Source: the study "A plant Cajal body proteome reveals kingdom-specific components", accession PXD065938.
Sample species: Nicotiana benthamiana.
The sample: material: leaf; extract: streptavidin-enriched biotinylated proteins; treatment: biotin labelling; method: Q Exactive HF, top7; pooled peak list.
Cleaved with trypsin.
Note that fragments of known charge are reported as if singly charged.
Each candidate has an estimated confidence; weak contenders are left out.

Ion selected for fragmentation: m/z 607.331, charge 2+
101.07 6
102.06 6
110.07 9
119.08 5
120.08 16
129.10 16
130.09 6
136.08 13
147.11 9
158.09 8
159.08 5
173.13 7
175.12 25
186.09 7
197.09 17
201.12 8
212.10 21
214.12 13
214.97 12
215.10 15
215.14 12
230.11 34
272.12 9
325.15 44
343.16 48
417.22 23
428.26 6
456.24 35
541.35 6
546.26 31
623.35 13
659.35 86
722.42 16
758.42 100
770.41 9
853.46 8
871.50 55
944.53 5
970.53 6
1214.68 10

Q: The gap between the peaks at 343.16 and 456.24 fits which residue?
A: Observed difference: 113.08. Matching residue: leucine or isoleucine (L/I). Residue mass: 113.08.

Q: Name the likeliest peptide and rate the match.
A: [+42.0106]-ATQLVIENQR, probability 99%

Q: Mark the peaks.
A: 101.07 is imm. Q, 102.06 is imm. E, 158.09 is y1-NH3, 175.12 is y1, 197.09 is b2-H2O, 212.10 is internal-TQ-H2O, 215.10 is b2, 230.11 is internal-TQ, 325.15 is b3-H2O, 343.16 is b3, 417.22 is y3, 456.24 is b4, 546.26 is y4, 659.35 is y5, 758.42 is y6, 871.50 is y7

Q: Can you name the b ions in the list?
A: b2, b3 and b4.

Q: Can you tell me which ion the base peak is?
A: m/z: 758.42 | Ion: y6 | Description: the last 6 residues (VIENQR), charge 1+